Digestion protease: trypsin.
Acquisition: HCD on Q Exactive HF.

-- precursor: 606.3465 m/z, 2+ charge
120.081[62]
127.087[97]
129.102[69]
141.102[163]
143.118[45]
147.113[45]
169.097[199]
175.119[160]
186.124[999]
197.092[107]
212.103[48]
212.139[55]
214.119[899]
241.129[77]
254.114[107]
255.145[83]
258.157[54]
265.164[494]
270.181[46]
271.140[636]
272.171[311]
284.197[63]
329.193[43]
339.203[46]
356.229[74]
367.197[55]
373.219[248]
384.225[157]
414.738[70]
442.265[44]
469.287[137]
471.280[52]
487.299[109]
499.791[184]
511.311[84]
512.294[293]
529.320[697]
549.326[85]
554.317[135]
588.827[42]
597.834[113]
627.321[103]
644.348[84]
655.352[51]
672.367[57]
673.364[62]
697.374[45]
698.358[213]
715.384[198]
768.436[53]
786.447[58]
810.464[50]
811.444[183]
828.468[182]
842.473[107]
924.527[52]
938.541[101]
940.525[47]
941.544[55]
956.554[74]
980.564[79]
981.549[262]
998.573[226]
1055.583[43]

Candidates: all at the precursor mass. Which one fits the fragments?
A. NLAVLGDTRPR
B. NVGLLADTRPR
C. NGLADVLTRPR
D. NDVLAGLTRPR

Which one? B, NVGLLADTRPR. Matched b and y ions by option: 6 for A, 16 for B, 5 for C and 5 for D.

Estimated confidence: 0.99
Fragment ions: y_1 175.119; a_2 186.124; b_2-NH3 197.092; b_2 214.119; b_3-NH3 254.114; y_2-NH3 255.145; TR internal 258.157; VGL internal 270.181; b_3 271.140; y_2 272.171; GLL internal 284.197; a_4 356.229; b_4-NH3 367.197; b_4 384.225; y_7^2 414.738; y_8^2 471.280; y_9^2 499.791; y_4-H2O 511.311; y_4-NH3 512.294; y_4 529.320; y_10^2 549.326; p-NH3^2 597.834; y_5-NH3 627.321; y_5 644.348; y_6-H2O 697.374; y_6-NH3 698.358; y_6 715.384; y_7-H2O 810.464; y_7-NH3 811.444; y_7 828.468; y_8-NH3 924.527; b_9 940.525; y_8 941.544; y_9-H2O 980.564; y_9-NH3 981.549; y_9 998.573